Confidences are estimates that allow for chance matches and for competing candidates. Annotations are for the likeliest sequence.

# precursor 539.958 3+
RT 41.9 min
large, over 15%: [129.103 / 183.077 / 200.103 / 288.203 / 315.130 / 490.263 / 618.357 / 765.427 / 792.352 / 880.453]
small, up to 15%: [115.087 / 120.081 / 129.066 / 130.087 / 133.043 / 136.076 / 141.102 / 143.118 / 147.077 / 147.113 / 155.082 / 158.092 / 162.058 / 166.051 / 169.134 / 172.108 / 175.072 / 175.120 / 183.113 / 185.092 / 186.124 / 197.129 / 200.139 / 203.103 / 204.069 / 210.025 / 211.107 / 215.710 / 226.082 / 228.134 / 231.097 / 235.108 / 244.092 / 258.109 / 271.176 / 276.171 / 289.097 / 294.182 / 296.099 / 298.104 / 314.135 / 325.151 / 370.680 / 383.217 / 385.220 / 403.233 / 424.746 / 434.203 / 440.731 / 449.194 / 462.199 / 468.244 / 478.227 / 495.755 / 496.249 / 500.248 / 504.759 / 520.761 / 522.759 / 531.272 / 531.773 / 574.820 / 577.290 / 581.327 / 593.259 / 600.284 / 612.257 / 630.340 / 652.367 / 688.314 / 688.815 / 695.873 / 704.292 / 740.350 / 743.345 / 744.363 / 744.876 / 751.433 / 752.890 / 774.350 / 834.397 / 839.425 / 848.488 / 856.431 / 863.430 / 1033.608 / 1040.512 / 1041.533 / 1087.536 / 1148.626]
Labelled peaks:
120.081 → Imm-F
129.103 → y1-18
130.087 → y1-17
147.113 → y1
200.139 → a2
211.107 → b2-17
228.134 → b2
276.171 → y2-18
294.182 → y2
325.151 → b3-17
424.746 → y8^2
468.244 → y4
574.820 → y11^2
581.327 → y5
630.340 → y12-17^2
652.367 → y6
695.873 → y13^2
751.433 → y7
752.890 → y14^2
848.488 → y8
1033.608 → y10
1148.626 → y11
Proposed peptide: LNNQN[+0.9840]GKPVALSSFK
ID confidence: 0.90
Mods: deamidation on N5
Elemental formula: C71H116N20O23
Calculated mass: 1616.8522 Da
Matched intensity: 17%
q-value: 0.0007
Protein: thioredoxin-dependent peroxiredoxin (Esi_0254_0022, D8LJF6)
Residues: 13-27
Organism: Ectocarpus siliculosus
Measured neutral mass: 1616.852 Da

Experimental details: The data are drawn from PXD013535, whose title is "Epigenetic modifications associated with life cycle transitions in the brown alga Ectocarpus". organism=Ectocarpus siliculosus. The sample: strain: Ec32; material: histones from isolated nuclei; extract: acid-extracted histones, SDS-PAGE gel band, protease digest. Protease used: trypsin. The fragmentation method was HCD, and the measurements were made on Q Exactive HF-X.